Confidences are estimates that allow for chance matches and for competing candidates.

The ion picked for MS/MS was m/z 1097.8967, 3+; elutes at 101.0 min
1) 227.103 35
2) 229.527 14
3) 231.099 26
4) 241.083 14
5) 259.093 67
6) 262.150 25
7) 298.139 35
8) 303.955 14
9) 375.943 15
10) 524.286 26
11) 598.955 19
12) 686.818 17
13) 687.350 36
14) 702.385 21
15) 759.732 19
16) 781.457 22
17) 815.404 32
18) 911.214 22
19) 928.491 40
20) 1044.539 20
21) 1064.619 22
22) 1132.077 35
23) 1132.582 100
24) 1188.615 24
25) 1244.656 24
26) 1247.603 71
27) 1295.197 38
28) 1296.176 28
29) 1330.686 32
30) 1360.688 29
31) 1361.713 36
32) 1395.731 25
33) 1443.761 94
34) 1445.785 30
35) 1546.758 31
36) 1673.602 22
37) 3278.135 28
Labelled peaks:
y2 +SR	262.150
y4 +YV	524.286
y5 +Y	687.350
y6 +Q	815.404
y7 +I	928.491
y9 +GF	1132.582
y10 +D	1247.603
y11 +L	1360.688
y13 +GE	1546.758
y21(2+)	1244.656
y22(2+) +T	1295.197
y23(2+) +A	1330.686
y25(2+) +PE	1443.761
b2 +EE	259.093
y18-H2O(2+)	1044.539
b2-H2O	241.083
a2	231.099
internal PE	227.103
internal PEA	298.139
Leading candidate: EEFPEATIIRPSVIYGELDGFIQYYVSR, firm, 99%
PTMs: none; Elemental formula: C153H227N35O46; Calculated monoisotopic mass: 3290.6499 Da; Precursor error: +5.6 ppm; Cleavages seen: 14 of 27; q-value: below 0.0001; Order not shown by the fragments: P4-E5, I8-Y15, G16-E17, G20-F21, Y25-V26, S27-R28

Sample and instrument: The digesting enzyme was trypsin. Precursor fragmentation: HCD.